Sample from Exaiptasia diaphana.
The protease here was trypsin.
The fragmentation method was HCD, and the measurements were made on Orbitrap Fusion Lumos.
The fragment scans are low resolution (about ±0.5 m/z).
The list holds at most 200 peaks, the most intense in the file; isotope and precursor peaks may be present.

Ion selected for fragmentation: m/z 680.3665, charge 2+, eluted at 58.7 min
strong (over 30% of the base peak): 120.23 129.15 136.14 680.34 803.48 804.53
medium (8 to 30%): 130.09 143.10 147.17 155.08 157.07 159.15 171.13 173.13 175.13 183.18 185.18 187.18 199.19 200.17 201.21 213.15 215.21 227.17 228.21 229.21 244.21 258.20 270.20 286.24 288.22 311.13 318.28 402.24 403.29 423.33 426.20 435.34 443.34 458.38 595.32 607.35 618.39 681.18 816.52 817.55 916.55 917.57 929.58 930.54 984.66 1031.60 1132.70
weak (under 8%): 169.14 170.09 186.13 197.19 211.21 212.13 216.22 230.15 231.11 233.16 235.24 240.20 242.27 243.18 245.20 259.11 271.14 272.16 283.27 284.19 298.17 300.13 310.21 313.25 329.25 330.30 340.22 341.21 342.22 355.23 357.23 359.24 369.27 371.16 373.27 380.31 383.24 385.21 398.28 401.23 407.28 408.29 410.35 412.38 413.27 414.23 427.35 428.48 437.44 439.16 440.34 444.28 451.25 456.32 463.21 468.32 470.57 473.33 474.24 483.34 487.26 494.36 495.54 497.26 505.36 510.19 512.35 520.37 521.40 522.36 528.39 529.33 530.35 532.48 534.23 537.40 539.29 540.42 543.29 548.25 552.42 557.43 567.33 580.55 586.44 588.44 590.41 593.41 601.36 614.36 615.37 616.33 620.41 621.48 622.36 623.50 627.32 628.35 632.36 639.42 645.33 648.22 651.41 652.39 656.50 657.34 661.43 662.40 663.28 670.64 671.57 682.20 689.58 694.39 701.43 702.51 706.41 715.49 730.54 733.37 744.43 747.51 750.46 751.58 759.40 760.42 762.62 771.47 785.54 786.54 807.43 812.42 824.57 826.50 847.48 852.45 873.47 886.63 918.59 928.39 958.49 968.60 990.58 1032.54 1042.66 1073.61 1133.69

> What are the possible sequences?
GVATDIPVGDFIR, very high

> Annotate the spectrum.
y_7 803.48
y_7 13C 804.53
a_2 129.15
F immonium 120.23
y_1 175.13
y_8 916.55
b_3 228.21
b_2 157.07
y_2-H2O 270.20
y_9 1031.60
y_2 288.22
y_7²⁺ 402.24
b_4-H2O 311.13
y_3 435.34
y_8 13C 917.57
b_5-H2O 426.20
y_10 1132.70
y_5 607.35
y_6 706.41
y_9 13C 1032.54
b_6-H2O 539.29
b_4 329.25
y_10 13C 1133.69

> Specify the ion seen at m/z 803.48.
Identity of m/z 803.48: y_7 - the last 7 residues (PVGDFIR), charge 1+.

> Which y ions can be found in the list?
y1, y2, y3, y5, y6, y7, y8, y9 and y10.